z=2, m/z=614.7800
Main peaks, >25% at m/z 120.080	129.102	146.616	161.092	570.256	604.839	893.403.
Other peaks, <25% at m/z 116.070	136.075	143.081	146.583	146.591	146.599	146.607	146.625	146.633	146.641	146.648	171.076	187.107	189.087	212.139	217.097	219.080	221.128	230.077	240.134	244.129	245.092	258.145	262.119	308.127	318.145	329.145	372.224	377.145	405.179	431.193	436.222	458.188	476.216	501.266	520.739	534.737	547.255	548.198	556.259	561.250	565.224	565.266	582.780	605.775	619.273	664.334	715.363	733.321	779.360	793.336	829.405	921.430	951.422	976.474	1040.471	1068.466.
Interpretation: STFNDVEKM[Oxidation]AA
Confidence: 99%
Theoretical neutral mass: 1227.5442 Da
Explained intensity: 71%
Protein's organism: Homo sapiens
Precursor neutral mass: 1227.545 Da
Order taken from the database: S1-T2
Peak identities:
120.080,imm F
143.081,y2-H2O
161.092,y2
171.076,b2-H2O
189.087,b2
219.080,M[Oxidation]A internal
230.077,ND internal
240.134,EK-H2O internal
244.129,y3-CH4SO
258.145,EK internal
262.119,FN internal
308.127,y3
318.145,b3-H2O
329.145,NDV internal
372.224,y4-CH4SO
377.145,FND internal
405.179,EKM[Oxidation] internal
436.222,y4
458.188,NDVE internal
476.216,FNDV internal
501.266,y5-CH4SO
520.739,y9²⁺
534.737,b9²⁺
547.255,y5-H2O
548.198,b5-NH3
561.250,b10-H2O²⁺
565.224,b5
565.266,y5
570.256,b10²⁺
582.780,p-CH4SO²⁺
605.775,p-H2O²⁺
664.334,y6
715.363,y7-CH4SO
779.360,y7
793.336,b7
829.405,y8-CH4SO
893.403,y8
921.430,b8
976.474,y9-CH4SO
1040.471,y9
1068.466,b9

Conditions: The sample originates from Homo sapiens. Conditions of this sample: run type: fraction series; strain: SK-N-MC expressing HLA-A*02:01; material: cells; health: Ewing sarcoma; treatment: interferon gamma; dose: 100 IU/mL; time: 24 h; extract: HLA class I peptides (bb7.2 immunoprecipitation); fraction: 7. Note that the peptides were measured with no protease digestion. MS2 spectra: HCD, acquired on Orbitrap Fusion.